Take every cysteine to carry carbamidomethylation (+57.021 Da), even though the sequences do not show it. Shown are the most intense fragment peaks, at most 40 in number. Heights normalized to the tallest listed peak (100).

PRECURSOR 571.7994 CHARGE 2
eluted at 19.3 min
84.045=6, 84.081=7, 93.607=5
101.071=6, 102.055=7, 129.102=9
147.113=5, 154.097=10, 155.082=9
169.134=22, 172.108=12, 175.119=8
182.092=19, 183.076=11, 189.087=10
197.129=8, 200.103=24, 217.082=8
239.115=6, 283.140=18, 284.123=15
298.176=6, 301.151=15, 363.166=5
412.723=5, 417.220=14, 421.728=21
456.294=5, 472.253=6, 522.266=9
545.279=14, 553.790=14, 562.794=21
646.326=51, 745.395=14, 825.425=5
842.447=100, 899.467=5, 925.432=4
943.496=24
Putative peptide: QATPVTQGQGR
Confidence: near certain
Mods: none
Theoretical neutral mass: 1141.5840 Da
Bond coverage: 7 of 10
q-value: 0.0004
From protein: Synapsin-1 (Syn1, O88935)
Protein's organism: Mus musculus
Precursor neutral mass: 1141.584 Da
Termini: one end was not made by the enzyme
Stretches of unproven order: Q1-A2, G8-G10
Peak labels:
- imm(Q-17), 84.045
- a1, 101.071
- internal PV-28, 169.134
- a2, 172.108
- y1, 175.119
- b2-18, 182.092
- b2-17, 183.076
- internal PV, 197.129
- b2, 200.103
- b3-18, 283.140
- b3-17, 284.123
- internal TPV, 298.176
- b3, 301.151
- y8-18^2, 412.723
- y4, 417.220
- y8^2, 421.728
- y9^2, 472.253
- y5, 545.279
- parent-18^2, 562.794
- y6, 646.326
- y7, 745.395
- y8-17, 825.425
- y8, 842.447
- y9, 943.496

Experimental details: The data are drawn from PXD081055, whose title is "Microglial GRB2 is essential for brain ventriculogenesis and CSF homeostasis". The sample was obtained from Mus musculus. Sample conditions: material: whole brain; genotype: microglia-specific Grb2 knockout (Cx3cr1-Cre Grb2 fl/fl); health: hydrocephalus. Cleavage enzyme: trypsin. Note that the data were acquired on Q Exactive Plus with HCD fragmentation.